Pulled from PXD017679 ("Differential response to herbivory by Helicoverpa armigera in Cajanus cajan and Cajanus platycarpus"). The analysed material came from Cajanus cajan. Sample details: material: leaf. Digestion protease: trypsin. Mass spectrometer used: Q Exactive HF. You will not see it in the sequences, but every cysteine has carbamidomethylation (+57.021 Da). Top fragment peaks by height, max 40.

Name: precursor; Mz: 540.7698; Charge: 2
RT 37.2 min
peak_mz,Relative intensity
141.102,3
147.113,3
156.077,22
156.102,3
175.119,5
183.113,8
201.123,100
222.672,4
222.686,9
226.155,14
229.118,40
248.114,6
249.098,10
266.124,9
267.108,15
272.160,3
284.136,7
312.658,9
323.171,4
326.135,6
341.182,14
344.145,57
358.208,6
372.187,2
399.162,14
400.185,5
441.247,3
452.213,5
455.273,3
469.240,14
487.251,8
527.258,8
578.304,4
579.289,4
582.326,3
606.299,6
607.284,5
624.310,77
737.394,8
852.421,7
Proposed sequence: DLDIPKDQH (99%)
Modified residues: none
Chemical formula: C46H73N13O17
Error: +0.3 ppm
Intensity explained: 82%
Protein's organism: Cajanus cajan
Ion assignments: y1 = 156.077, y2 = 284.136, y3 = 399.162, y4 = 527.258, y5 = 624.310, y5++ = 312.658, y6 = 737.394, y7 = 852.421, b2 = 229.118, b3 = 344.145, y2-H2O = 266.124, y2-NH3 = 267.108, y5-H2O = 606.299, y5-NH3 = 607.284, b3-H2O = 326.135, a2 = 201.123, int PK = 226.155, int PKD = 341.182, int KDQ = 372.187, int PKDQ = 469.240